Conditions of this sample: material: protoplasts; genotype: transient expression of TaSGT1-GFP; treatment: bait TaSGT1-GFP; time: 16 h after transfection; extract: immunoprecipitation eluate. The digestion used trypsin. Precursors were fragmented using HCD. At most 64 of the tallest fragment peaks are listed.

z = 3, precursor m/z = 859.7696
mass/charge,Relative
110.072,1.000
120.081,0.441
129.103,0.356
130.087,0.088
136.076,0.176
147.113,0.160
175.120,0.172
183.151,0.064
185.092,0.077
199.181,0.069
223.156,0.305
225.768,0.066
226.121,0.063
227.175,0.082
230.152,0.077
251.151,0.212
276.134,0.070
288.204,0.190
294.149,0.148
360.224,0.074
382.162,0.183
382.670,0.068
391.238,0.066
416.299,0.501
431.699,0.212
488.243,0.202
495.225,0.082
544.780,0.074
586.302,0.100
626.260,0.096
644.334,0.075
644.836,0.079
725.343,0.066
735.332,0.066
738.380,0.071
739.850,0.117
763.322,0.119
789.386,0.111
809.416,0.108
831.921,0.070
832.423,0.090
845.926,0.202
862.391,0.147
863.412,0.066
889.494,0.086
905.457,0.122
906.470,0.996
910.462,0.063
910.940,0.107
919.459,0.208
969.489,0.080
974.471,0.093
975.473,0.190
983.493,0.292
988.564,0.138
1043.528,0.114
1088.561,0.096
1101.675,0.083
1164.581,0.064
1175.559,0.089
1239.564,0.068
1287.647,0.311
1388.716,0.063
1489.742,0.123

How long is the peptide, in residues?
Residues: 22.

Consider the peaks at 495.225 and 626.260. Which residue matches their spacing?
The peaks are 131.035 apart, matching methionine (M) with residue mass 131.040.

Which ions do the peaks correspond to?
175.120 is y1+, 738.380 is y6+, 809.416 is y7+, 906.470 is y8+, 1043.528 is y9+, 1287.647 is y11+, 644.334 is y11++, 1388.716 is y12+, 1489.742 is y13+, 251.151 is b2+, 495.225 is b4+, 626.260 is b5+, 763.322 is b6+, 382.162 is b6++, 862.391 is b7+, 431.699 is b7++, 975.473 is b8+, 488.243 is b8++, 1088.561 is b9+, 544.780 is b9++, 586.302 is b10-H2O++, 223.156 is a2+, 199.181 is int. LI-CO, 227.175 is int. LI, 110.072 is imm H, 120.081 is imm F, 136.076 is imm Y, 644.836 is y11++ isotope

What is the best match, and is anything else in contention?
1. HIEDMHVLITTPFHPAYVTAER, very high

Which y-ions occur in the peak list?
y1, y6, y7, y8, y9, y11, y12 and y13.

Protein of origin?
Formate dehydrogenase, mitochondrial (CFC21_102315, A0A9R1MJB3), residues 85 to 106; number of other genes with the same peptide: 7.